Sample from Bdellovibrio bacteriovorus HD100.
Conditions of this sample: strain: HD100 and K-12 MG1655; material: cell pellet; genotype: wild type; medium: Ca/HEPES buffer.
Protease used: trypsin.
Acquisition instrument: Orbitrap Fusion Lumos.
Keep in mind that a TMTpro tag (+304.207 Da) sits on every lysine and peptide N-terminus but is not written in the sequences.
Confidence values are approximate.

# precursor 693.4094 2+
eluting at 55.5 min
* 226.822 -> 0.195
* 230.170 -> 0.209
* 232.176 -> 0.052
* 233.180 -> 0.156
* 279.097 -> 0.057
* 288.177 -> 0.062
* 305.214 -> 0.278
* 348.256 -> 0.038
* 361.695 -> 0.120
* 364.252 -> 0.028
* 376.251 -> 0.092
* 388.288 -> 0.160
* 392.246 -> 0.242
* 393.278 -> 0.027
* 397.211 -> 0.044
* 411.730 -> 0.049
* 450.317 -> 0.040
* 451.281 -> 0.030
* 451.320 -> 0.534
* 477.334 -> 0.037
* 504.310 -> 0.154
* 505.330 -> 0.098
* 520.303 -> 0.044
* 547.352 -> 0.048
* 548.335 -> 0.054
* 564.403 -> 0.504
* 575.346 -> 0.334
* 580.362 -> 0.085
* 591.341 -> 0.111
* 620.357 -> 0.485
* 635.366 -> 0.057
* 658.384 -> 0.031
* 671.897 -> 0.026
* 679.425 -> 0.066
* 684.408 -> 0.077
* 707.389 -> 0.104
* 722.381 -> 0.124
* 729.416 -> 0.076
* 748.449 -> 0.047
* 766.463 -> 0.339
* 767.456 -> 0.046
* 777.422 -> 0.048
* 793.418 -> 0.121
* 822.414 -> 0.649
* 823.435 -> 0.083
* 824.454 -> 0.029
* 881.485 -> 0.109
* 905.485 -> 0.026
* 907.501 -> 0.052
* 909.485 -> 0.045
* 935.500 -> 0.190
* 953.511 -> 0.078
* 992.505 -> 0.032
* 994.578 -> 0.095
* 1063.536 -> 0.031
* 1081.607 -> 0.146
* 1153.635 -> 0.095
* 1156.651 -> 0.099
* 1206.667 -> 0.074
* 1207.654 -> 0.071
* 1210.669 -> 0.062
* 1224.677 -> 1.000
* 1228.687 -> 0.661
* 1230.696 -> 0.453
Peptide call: SLDSDLK
Confidence in the match: 99%
Molecular formula: C48[13C]14H106N10[15N]4O20; Mass error: -1.2 ppm; Share of listed intensity explained: 41%; Cleavages seen: 6 of 6; Protein's organism: Bdellovibrio bacteriovorus; Measured neutral mass: 1384.804 Da; Stretches of unproven order: none
Identified fragments:
| m/z | ion |
|---|---|
| 305.214 | cleaved tag |
| 364.252 | a1+ |
| 392.246 | b1+ |
| 451.320 | y1+ |
| 477.334 | a2+ |
| 505.330 | b2+ |
| 564.403 | y2+ |
| 620.357 | b3+ |
| 679.425 | y3+ |
| 684.408 | precursor-H2O++ |
| 707.389 | b4+ |
| 748.449 | y4-H2O+ |
| 766.463 | y4+ |
| 822.414 | b5+ |
| 881.485 | y5+ |
| 907.501 | a6+ |
| 935.500 | b6+ |
| 994.578 | y6+ |